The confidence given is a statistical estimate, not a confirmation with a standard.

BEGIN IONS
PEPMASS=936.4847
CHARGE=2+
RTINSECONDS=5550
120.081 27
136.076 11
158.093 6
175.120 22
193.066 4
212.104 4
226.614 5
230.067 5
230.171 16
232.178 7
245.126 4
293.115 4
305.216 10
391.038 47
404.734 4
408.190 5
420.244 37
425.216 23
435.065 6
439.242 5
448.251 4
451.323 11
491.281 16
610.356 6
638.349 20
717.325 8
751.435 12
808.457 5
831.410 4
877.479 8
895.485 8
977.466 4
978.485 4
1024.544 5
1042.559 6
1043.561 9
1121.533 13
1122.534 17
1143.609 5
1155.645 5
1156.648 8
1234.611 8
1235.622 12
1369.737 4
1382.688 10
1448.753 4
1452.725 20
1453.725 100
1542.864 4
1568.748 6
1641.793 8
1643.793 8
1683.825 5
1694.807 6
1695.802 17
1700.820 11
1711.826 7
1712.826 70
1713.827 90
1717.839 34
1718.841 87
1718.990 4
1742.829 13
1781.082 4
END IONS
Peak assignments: y1 +R = 175.12; y3 +YS = 425.22; y5 +YE = 717.33; y9 = 1121.53; y10 +L = 1234.61; y12 +AF = 1452.73; b1 +(+304.21)-D = 420.24; b2 +A = 491.28; b3 +F = 638.35; b4 +L = 751.44; b5 +G = 808.46; b6 +S = 895.49; b7 +F = 1042.56; b8 +L = 1155.65; y1-NH3 = 158.09; y2-NH3 = 245.13; y3-NH3 = 408.19; b6-H2O = 877.48; b7-H2O = 1024.54; a3 = 610.36; imm. F = 120.08; imm. Y = 136.08; whole tag = 305.22; y9 13C = 1122.53; y10 13C = 1235.62
Candidate: (+304.21)-DAFLGSFLYEYSR
Estimated confidence: very high
Elemental formula: C82[13C]7H127N17[15N]2O25
Intensity explained: 33%
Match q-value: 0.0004
Taxon: Bos taurus
Neutral mass: 1870.955 Da
Order not shown by the fragments: Y9-E10, Y11-S12

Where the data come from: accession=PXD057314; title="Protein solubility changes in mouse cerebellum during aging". Species sampled: Mus musculus. Sample conditions: run type: fraction series; material: cerebellum; fraction: 20. Cleaved with trypsin. Acquisition details: instrument Orbitrap Exploris 480, fragmentation HCD.